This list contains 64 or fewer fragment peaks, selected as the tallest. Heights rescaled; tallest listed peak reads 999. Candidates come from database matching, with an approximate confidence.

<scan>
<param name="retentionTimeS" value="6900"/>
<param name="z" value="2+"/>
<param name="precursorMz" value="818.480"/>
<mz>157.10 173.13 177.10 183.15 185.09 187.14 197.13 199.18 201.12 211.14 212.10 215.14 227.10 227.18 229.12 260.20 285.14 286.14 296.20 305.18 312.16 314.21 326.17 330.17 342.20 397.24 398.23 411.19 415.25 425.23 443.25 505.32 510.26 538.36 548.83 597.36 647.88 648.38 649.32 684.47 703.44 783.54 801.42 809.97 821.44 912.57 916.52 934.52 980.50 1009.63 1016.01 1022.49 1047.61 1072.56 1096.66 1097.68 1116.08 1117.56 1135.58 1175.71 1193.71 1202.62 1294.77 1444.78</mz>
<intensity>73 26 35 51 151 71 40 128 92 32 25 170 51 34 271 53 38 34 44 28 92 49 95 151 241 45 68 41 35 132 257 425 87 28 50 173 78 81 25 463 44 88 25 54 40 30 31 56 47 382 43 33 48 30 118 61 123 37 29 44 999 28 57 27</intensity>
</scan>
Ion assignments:
mz,ion
260.20,y2
684.47,y6
783.54,y7
912.57,y8
1009.63,y9
505.32,y9(2+)
1096.66,y10
548.83,y10(2+)
1193.71,y11
597.36,y11(2+)
1294.77,y12
647.88,y12(2+)
229.12,b2
342.20,b3
443.25,b4
1175.71,y11-18
425.23,b4-18
201.12,a2
314.21,a3
415.25,a4
809.97,prec-17(2+)
157.10,int(PS-28)
183.15,int(PL-28)
185.09,int(PS)
187.14,int(LT-28)
197.13,int(VP)
199.18,int(IL-28)
211.14,int(PL)
215.14,int(LT)
227.10,int(PE)
227.18,int(IL)
286.14,int(TPS)
312.16,int(DLT-18)
326.17,int(PEV)
330.17,int(DLT)
411.19,int(PSPE)
510.26,int(PSPEV)
648.38,y12(2+) isotope
Peptide matches:
1. LDLTPSPEVPLTILK 0.99
Modifications: none
Explained intensity: 84%
Bonds covered: 9 of 14
Neutral mass: 1634.945 Da
Stretches of unproven order: L1-D2, P10-I13, L14-K15
Probable co-eluting peptide: QLIDSNPNQPLVILEMESGASAK/3 at m/z 818.76, with y3 305.18, y7 649.32, y10 1022.49, y14 1444.78

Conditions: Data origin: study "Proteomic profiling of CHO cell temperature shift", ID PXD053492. Origin (species): Cricetulus griseus. Sample conditions: strain: CHO-K1 (monoclonal antibody producing); material: cells; medium: SFM-II; treatment: 37 °C (no shift). The enzyme used for digestion was trypsin. Instrument used: Orbitrap Eclipse. Fragmentation used: HCD.